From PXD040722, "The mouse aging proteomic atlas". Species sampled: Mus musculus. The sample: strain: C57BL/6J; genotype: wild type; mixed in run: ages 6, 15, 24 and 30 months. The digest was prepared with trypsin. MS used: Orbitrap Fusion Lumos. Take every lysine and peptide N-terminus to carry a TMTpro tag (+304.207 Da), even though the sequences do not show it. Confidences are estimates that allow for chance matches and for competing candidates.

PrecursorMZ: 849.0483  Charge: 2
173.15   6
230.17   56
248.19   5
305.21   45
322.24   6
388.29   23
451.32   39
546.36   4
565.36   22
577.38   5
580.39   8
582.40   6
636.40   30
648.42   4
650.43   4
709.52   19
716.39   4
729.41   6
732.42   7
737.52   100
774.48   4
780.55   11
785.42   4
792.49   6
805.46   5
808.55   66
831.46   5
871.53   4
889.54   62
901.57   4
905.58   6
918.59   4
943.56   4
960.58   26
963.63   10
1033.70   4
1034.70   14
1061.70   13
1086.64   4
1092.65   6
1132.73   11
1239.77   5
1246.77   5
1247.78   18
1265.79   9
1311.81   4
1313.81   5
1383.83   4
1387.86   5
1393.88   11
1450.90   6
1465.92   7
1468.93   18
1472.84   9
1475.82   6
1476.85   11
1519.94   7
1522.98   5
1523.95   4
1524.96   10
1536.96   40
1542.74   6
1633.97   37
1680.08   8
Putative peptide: KAPGVANK
P(correct): 0.99
PTMs: only the fixed ones | Elemental formula: C58[13C]21H136N14[15N]6O19 | Calculated monoisotopic mass: 1696.0817 Da | Precursor error: +0.2 ppm | Cleavages seen: 6 of 7 | Source protein: Coxsackievirus and adenovirus receptor homolog (Cxadr, P97792) | Protein positions: 124-131
Peak assignments:
305.21	intact tag
451.32	y1
565.36	y2
636.40	y3
709.52	a1
737.52	b1
780.55	a2
792.49	y5
808.55	b2
889.54	y6
943.56	y7-17
960.58	y7
1033.70	a5
1061.70	b5
1132.73	b6
1246.77	b7